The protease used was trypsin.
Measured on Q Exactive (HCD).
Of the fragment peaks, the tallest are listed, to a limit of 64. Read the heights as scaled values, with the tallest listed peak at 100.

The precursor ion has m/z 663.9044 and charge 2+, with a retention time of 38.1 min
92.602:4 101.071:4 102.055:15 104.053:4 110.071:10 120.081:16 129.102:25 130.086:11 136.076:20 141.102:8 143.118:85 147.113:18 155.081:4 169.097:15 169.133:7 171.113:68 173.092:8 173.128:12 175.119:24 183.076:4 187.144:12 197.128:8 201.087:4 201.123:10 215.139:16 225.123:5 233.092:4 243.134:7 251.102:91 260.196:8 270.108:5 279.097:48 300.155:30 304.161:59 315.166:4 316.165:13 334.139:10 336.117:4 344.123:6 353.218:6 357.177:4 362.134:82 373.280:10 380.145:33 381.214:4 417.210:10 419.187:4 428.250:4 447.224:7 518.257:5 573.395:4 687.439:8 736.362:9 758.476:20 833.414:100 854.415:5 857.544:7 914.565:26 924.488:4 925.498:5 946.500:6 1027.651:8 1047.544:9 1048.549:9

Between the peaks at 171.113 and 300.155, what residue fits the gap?
Subtraction gives 129.042, which matches the residue mass of glutamate (E) (129.043).

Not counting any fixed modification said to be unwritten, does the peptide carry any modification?
The answer is no.

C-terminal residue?
K = lysine.

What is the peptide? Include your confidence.
1. GIELGVANSILIK (high)

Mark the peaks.
Imm-E: 102.06
y1-18: 129.10
y1-17: 130.09
a2: 143.12
y1: 147.11
b2: 171.11
y2: 260.20
b3: 300.16
internal-NSI: 315.17
y3: 373.28
internal-NSIL: 428.25
y5: 573.40
y6: 687.44
y7: 758.48
y8: 857.54
y9: 914.57
y10: 1027.65

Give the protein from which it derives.
Enolase (eno, A3DBQ5, Acetivibrio thermocellus), residues 329 to 341.

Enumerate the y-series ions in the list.
y1, y2, y3, y5, y6, y7, y8, y9 and y10.

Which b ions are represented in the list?
b2 and b3.